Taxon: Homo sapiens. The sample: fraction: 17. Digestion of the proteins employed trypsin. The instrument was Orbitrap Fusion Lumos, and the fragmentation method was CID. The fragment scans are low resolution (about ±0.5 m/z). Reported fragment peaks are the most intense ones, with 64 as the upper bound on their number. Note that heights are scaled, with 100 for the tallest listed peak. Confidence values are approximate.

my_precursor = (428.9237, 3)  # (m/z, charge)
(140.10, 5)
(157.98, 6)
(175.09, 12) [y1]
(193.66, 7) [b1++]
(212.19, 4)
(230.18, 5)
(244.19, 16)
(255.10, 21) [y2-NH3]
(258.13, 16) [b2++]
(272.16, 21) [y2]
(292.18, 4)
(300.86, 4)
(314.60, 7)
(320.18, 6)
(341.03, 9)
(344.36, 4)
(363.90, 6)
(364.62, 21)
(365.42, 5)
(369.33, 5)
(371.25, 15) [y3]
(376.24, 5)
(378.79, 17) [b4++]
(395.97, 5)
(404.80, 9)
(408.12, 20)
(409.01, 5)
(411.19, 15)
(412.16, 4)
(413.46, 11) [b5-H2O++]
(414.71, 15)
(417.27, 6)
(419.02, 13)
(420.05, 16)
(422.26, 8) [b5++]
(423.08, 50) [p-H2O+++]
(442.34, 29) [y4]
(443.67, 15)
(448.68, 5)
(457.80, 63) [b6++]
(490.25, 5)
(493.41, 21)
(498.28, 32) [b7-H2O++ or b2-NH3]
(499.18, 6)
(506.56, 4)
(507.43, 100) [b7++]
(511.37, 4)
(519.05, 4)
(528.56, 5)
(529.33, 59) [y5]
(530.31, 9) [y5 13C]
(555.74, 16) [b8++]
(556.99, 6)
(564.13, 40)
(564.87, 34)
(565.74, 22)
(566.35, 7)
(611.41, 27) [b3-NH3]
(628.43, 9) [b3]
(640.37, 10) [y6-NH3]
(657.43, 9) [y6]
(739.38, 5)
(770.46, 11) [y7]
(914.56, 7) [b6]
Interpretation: (+229.16)-RELQSAVPR - confident, 99%
Mods: a TMT 6/10/11-plex tag on the N-terminus
Chemical formula: C52[13C]4H98N17[15N]O16
Bonds covered: 8 of 8
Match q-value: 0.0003
From protein: Bystin (BYSL, Q13895)
Location: 419-427
Taxon: Homo sapiens